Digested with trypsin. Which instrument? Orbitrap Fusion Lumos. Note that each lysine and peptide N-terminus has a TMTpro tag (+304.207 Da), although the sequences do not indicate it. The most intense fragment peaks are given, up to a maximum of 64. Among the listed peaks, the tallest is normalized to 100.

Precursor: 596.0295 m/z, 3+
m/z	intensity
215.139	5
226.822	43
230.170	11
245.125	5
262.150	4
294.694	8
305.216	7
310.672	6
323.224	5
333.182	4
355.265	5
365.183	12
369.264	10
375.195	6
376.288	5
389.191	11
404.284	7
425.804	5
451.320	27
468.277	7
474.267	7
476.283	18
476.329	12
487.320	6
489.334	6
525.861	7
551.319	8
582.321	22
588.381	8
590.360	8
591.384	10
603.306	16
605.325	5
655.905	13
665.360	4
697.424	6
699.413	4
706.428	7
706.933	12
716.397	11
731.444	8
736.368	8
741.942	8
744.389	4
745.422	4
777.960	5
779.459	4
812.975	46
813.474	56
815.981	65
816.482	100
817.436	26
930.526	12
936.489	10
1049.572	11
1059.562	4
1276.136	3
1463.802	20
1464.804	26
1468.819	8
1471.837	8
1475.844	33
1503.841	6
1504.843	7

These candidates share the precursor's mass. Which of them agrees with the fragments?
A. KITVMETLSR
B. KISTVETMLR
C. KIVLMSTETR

Answer: A
Per candidate, the matched b and y ions number 13 for A, 4 for B and 4 for C.

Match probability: 0.99
Fragment annotation: 476.283 y4 | 655.905 b6 2+ | 476.329 b3 2+ | 706.933 b7 2+ isotope | 1049.572 y9 | 369.264 b1 2+ | 591.384 b5 2+ | 936.489 y8 | 736.368 y6 | 590.360 precursor-NH3 3+ | 706.428 b7 2+ | 305.216 cleaved tag | 525.861 b4 2+ | 697.424 b7-H2O 2+ | 425.804 b2 2+ | 605.325 y5 | 245.125 y2-NH3 | 262.150 y2
Likely interfering peptide: YNM(ox)ELTLEEAVR/3 at m/z 596.64, with 474.267 y4 | 582.321 b2 | 603.306 y5 | 716.397 y6 | 930.526 y8